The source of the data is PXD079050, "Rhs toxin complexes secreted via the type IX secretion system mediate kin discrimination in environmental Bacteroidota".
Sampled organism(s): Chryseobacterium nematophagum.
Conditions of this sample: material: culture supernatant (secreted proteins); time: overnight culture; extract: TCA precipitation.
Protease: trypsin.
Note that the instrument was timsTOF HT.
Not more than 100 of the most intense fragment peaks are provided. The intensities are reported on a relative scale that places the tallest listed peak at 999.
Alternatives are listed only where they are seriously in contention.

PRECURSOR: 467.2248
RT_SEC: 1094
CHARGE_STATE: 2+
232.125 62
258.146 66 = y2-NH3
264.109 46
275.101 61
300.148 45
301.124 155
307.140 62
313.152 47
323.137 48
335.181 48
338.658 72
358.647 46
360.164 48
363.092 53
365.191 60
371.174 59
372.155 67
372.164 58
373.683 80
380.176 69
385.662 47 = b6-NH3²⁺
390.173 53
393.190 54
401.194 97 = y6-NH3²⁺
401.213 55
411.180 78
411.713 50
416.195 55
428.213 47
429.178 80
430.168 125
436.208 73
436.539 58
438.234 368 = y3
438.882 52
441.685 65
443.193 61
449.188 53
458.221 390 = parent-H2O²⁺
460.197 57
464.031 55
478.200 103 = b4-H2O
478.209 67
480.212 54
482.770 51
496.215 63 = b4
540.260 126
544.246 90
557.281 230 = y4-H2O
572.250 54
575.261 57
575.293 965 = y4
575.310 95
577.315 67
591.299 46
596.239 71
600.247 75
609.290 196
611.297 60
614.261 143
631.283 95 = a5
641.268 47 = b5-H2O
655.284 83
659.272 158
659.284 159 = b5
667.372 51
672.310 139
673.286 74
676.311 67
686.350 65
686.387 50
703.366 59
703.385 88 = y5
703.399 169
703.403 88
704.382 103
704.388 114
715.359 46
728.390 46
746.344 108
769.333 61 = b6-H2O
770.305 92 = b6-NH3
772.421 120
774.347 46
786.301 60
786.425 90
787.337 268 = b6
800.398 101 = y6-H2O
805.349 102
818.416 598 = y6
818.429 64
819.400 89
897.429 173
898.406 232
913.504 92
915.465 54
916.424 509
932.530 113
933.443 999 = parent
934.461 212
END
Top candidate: DDKHYQK
How sure: 0.99
Runners-up: none found
Modifications: none | Backbone bonds with an ion: 6 of 6 | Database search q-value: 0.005 | Protein match: Alpha-S2-casein (CSN1S2, P02663) | Residues: 89-95 | Neutral mass: 932.435 Da | Cleavage: one end was not made by the enzyme | Order not shown by the fragments: none